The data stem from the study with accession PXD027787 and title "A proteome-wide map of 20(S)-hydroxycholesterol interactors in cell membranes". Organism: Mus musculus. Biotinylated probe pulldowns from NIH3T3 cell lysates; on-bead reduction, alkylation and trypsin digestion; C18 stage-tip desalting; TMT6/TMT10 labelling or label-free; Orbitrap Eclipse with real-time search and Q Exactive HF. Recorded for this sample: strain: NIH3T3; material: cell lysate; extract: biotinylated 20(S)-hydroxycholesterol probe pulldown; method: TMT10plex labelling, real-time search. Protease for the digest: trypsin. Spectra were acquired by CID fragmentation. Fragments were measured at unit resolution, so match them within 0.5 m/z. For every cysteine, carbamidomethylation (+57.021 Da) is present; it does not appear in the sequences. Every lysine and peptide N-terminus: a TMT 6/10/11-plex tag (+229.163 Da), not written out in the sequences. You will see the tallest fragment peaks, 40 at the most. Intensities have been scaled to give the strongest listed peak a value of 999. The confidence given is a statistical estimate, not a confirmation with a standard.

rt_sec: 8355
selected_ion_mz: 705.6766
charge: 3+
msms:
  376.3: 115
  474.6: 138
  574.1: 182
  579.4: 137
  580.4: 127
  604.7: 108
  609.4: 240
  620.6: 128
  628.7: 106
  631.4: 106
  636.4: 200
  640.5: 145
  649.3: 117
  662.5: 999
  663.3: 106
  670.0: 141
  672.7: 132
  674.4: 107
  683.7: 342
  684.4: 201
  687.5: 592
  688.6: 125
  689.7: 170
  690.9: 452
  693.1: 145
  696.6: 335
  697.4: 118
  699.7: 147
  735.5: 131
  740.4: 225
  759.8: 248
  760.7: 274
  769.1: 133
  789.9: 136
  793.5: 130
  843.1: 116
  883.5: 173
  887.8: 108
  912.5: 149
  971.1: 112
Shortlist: {"WPDFNQEAYVGGTM(ox)VR": "90%"}
Modified residues: oxidation on M14 | Molecular formula: C92[13C]4H140N23[15N]O28S | Error: -0.7 ppm | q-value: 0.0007 | Protein: Polypeptide N-acetylgalactosaminyltransferase 2 (Galnt2, Q6PB93) | Location: 77-92 | Organism: Mus musculus | Residues the ladder does not order: W1-A8, G12-V15
Fragment assignments: 579.4 (y5), 609.4 (b8^2+), 636.4 (y6), 690.9 (b9^2+), 735.5 (y7), 740.4 (b10^2+), 769.1 (b11^2+), 971.1 (b15^2+)